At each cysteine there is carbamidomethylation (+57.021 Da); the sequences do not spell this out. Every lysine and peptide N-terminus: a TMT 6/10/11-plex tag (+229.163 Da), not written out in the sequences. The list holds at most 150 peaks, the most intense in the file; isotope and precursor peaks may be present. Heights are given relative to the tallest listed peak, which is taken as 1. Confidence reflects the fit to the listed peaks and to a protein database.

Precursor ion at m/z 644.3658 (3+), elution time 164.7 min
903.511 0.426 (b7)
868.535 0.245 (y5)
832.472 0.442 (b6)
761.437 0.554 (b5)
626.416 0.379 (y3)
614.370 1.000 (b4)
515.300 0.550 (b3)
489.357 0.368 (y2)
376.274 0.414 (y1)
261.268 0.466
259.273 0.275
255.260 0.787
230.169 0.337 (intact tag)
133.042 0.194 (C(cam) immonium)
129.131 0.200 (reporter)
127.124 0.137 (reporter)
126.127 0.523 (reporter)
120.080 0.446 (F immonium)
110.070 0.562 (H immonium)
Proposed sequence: AVDVFAACIEHLK [99%]
Modified residues: only the fixed ones
Molecular formula: C82[13C]8H145N19[15N]2O23S
Calculated mass: 1930.0752 Da
Backbone bonds with an ion: 9 of 12
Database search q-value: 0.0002
Source protein: Uncharacterized protein (AM593_03476, A0A3L5TSL8)
Location: 93-105
Protein's organism: Mytilus galloprovincialis
Neutral mass: 1930.076 Da

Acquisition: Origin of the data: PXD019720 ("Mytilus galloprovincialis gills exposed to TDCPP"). Material from Mytilus galloprovincialis was analysed. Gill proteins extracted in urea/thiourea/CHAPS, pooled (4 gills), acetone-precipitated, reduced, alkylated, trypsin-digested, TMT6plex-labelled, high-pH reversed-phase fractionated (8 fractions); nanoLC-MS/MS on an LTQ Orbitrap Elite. Experimental condition: run type: fraction series; material: gills; mixed conditions: control, solvent control (acetone) and TDCPP 10 µg/L at 7 and 28 days; extract: high pH reversed-phase peptide fraction; fraction: fraction 6. Proteolysis: trypsin. The mass spectrometer used for acquisition was LTQ Orbitrap Elite.